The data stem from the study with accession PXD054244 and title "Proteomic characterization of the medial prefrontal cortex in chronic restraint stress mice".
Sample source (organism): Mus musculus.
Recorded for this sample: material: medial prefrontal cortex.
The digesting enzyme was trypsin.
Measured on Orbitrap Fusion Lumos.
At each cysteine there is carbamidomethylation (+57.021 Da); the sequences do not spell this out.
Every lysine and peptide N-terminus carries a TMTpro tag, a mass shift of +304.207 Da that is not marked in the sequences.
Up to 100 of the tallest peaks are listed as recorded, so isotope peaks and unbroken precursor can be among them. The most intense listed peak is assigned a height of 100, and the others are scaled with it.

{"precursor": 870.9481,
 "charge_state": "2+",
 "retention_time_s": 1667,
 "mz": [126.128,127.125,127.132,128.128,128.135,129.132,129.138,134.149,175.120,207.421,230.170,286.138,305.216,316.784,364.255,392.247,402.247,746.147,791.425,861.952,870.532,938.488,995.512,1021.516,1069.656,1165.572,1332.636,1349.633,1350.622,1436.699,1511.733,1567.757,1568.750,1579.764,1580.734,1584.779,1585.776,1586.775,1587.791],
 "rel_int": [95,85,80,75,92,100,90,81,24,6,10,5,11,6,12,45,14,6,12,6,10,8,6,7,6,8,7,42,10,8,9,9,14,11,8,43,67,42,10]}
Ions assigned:
175.12: y1 +R
402.25: y3 +NL
1021.52: y9
1165.57: y11 +GS
1349.63: y13 +PS
392.25: b1 +S
791.43: b6
938.49: b7 +F
995.51: b8 +G
1332.64: y13-17
364.26: a1
861.95: precursor-18^2
305.22: cleaved tag
126.13: tag reporter
127.13: tag reporter
127.13: tag reporter
128.13: tag reporter
128.14: tag reporter
129.13: tag reporter
129.14: tag reporter
134.15: tag reporter
Possible identities:
* SPSGSAFGSQENLR (99%)
Modified residues: only the fixed ones
Elemental formula: C67[13C]7H118N20[15N]2O26
Precursor error: +3.1 ppm
Share of listed intensity explained: 76%
Backbone bonds with an ion: 8 of 13
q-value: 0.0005
Neutral mass: 1739.882 Da